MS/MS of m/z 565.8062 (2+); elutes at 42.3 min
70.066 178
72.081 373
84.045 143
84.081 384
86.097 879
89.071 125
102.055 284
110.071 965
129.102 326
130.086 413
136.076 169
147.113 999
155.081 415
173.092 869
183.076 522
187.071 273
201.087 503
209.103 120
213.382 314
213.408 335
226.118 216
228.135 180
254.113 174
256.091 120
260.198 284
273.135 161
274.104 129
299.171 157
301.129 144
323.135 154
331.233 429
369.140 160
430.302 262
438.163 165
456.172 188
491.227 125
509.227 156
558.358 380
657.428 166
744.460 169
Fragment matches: 147.11 y1, 260.20 y2, 331.23 y3, 430.30 y4, 558.36 y5, 657.43 y6, 744.46 y7, 201.09 b2, 129.10 y1-H2O, 130.09 y1-NH3, 183.08 b2-H2O, 254.11 b3-H2O, 369.14 b4-H2O, 456.17 b5-H2O, 102.06 a1, 173.09 a2, 187.07 int. AD, 228.14 int. VQ, 256.09 int. ADS-H2O, 274.10 int. ADS, 299.17 int. QVA, 72.08 V immonium, 84.05 E-H2O immonium, 84.08 K-NH3 immonium, 86.10 L/I immonium
First choice: EAADSVQVAIK
Conf.: 99%
Close rivals: -
PTMs: none
Elemental formula: C48H83N13O18
Monoisotopic mass: 1129.5979 Da
Error: -0.0 ppm
Matched intensity: 70%
Cleavages seen: 8 of 10
Residues the ladder does not order: E1-A2, A3-D4

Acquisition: The sample was taken from Fructobacillus tropaeoli. Experimental condition: strain: CRL 2034; material: cell-free extract; medium: MRSf; time: 24 h growth; extract: size-exclusion chromatography selenium peak fraction, trypsin digest. Digestion of the proteins employed trypsin. Instrument: Q Exactive HF, HCD.